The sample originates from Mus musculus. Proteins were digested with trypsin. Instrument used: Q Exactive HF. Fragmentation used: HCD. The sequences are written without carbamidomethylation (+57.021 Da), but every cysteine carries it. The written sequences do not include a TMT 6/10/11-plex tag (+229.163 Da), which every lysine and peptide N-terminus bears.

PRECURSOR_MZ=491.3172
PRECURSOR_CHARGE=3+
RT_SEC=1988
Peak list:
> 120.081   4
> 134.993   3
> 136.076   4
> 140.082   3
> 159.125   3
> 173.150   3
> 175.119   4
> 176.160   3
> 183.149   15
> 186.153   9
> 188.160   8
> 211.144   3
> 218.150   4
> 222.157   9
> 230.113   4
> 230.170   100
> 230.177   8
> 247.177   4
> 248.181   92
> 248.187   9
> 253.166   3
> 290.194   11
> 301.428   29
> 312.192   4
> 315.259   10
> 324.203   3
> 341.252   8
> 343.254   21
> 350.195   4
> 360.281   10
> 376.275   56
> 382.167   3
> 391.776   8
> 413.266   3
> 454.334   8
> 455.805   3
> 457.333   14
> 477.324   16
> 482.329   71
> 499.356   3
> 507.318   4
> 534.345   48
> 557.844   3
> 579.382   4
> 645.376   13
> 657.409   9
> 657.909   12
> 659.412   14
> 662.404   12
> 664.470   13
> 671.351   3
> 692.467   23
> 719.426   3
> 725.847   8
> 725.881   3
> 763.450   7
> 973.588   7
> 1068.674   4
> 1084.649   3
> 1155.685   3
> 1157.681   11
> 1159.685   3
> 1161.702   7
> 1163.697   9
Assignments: {"230.170": "cleaved tag", "290.194": "b3-NH3²⁺", "312.192": "PLT internal", "315.259": "a1", "343.254": "b1", "376.275": "y1", "477.324": "y2", "482.329": "b2-NH3", "499.356": "b2", "534.345": "y3", "579.382": "b3-NH3", "645.376": "y4-NH3", "662.404": "y4", "692.467": "b4-NH3", "763.450": "y5", "973.588": "y7"}
Proposed peptide: IRPLTQGTK
Confidence: 99%
Molecular formula: C60[13C]8H120N16[15N]2O17; Monoisotopic mass: 1470.9288 Da; Precursor mass error: +0.7 ppm; Matched intensity: 50%; Protein match: R3H and coiled-coil domain-containing protein 1 (R3hcc1, Q8BSI6); Location: 426-434; Protein's organism: Mus musculus